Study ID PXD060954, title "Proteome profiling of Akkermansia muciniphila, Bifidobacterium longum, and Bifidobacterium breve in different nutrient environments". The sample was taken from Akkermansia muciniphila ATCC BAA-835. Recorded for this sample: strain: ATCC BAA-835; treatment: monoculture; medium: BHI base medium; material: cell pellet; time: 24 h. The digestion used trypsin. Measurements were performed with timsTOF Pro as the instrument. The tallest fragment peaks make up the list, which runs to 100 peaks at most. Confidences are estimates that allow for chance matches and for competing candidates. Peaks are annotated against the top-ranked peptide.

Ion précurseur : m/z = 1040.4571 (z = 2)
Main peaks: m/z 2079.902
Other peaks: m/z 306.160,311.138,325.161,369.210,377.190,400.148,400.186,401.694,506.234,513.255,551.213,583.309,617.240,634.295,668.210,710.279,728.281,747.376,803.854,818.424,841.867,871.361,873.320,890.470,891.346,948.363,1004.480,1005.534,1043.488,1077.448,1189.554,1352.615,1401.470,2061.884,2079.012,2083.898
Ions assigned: [(306.16, "y2"), (377.19, "y3"), (506.23, "y4"), (634.30, "y5"), (747.38, "y6"), (818.42, "y7"), (1004.48, "y9"), (1189.55, "y12"), (1352.62, "y13"), (841.87, "y16^2"), (311.14, "b2"), (728.28, "b6"), (891.35, "b7"), (948.36, "b8"), (710.28, "b6-18"), (873.32, "b7-18"), (2079.90, "p")]
Sequence: YFSDSQYGGADAALQEAMR, probability 99%
Modifications: none
Monoisotopic mass: 2078.9004 Da
Share of listed intensity explained: 79%
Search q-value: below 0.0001
Protein: Uncharacterized protein (Amuc_1718, B2UMI0)
Order not fixed by the main ion series: Y1-F2, D4-Q6, G9-A10, D11-A12, M18-R19